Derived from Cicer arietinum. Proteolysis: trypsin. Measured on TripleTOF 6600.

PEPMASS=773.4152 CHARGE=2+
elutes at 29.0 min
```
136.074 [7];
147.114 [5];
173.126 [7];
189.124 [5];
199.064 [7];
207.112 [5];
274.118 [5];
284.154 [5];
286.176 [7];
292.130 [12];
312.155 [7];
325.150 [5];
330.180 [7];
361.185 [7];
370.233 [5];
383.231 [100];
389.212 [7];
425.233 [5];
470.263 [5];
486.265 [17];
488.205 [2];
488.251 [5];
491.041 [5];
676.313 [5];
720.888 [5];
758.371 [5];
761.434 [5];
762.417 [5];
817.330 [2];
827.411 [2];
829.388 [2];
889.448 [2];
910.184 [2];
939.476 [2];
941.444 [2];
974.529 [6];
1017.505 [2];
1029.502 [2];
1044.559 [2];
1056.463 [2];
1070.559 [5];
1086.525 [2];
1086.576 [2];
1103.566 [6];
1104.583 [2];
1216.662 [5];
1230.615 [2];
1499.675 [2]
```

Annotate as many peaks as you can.
| m/z | ion |
|---|---|
| 147.114 | y1 |
| 389.212 | y3 |
| 486.265 | y4 |
| 761.434 | y6 |
| 974.529 | y8 |
| 1103.566 | y9 |
| 1216.662 | y10 |
| 1086.576 | y9-NH3 |
| 312.155 | b3-H2O |
| 425.233 | b4-H2O |
| 361.185 | internal-NVF |

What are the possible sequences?
  ESLIENVFKPNQK - almost certain